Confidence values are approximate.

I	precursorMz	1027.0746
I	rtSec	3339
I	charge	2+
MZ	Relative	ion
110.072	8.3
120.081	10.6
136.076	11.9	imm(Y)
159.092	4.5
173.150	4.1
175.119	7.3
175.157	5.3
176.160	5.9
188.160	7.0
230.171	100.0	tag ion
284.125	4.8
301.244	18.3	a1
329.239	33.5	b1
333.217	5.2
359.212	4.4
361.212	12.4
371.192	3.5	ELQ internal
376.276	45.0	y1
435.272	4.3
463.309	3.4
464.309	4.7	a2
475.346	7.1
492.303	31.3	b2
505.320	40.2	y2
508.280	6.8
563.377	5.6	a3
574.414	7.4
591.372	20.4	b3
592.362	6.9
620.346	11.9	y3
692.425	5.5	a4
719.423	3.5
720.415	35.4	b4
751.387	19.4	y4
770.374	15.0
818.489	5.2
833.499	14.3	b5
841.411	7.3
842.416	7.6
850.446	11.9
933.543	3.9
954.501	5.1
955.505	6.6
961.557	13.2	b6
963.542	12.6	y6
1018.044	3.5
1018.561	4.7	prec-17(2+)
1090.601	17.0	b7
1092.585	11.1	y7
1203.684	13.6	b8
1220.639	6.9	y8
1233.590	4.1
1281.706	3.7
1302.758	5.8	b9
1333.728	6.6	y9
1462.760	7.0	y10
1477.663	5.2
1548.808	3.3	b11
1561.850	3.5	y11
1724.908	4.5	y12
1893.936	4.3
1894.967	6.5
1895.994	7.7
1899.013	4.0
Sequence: [+229.1629]-VYVELQELVMDEK[+229.1629] - 99%
Chemical formula: C87[13C]8H155N17[15N]2O28S; Organism: Homo sapiens; Residues whose order the peaks leave open: none

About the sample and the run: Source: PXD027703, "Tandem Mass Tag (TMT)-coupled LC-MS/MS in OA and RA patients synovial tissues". Taxon: Homo sapiens. Sample conditions: run type: fraction series; material: synovial tissue; mixed groups: rheumatoid arthritis pools and osteoarthritis pools; extract: high pH reversed-phase peptide fraction. Protease for the digest: trypsin. Instrument = Q Exactive; fragmentation = HCD.